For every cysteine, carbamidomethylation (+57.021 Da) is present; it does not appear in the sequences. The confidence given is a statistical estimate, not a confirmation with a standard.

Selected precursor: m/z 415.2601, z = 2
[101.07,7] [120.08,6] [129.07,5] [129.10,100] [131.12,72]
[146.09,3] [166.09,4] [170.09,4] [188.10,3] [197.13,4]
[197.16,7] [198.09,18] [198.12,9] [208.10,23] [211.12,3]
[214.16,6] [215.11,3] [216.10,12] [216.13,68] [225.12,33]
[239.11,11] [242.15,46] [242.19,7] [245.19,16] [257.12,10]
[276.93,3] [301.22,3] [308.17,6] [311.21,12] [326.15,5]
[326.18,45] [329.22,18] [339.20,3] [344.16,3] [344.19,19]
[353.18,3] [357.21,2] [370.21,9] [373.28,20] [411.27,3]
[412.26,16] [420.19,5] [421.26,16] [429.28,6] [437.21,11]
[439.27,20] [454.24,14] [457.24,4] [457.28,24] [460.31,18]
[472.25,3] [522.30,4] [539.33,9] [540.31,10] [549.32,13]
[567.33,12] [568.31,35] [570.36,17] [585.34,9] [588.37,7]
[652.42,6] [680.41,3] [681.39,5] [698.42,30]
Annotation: 245.19: y2 +IL | 373.28: y3 +K | 460.31: y4 +S | 588.37: y5 +Q | 242.15: b2 +LQ | 370.21: b3 +Q | 457.24: b4 +S | 585.34: b5 +K | 698.42: b6 +I | 570.36: y5-H2O | 225.12: b2-NH3 | 353.18: b3-NH3 | 567.33: b5-H2O | 568.31: b5-NH3 | 680.41: b6-H2O | 681.39: b6-NH3 | 214.16: a2 | 311.21: internal-SKI-H2O | 326.15: internal-QQS-H2O | 326.18: internal-QSK-H2O | 329.22: internal-SKI | 344.16: internal-QQS | 344.19: internal-QSK | 457.28: internal-QSKI | 472.25: internal-QQSK | 101.07: Q immonium
Sequences that fit:
1. LQQSKIL, fairly high
Chemical formula: C37H68N10O11
Calculated mass: 828.5069 Da
Matched intensity: 44%
Protein match: Heat shock protein 90 (hsp-90, Q18688)
Organism: Caenorhabditis elegans
Peptide ends: one end was not made by the enzyme

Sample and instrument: The biological material was derived from Caenorhabditis elegans. The sample: strain: syp-4::ha(ie29); gfp::cosa-1(meIs8); genotype: HA-tagged SYP-4, GFP-tagged COSA-1; material: meiotic nuclei from germline; time: young adult (48 hours after L1); medium: peptone-enriched nematode growth medium with E. coli OP50; treatment: bait: anti-HA antibody (SYP-4::HA); extract: anti-HA immunoprecipitation, in-gel digestion. Digested with chymotrypsin.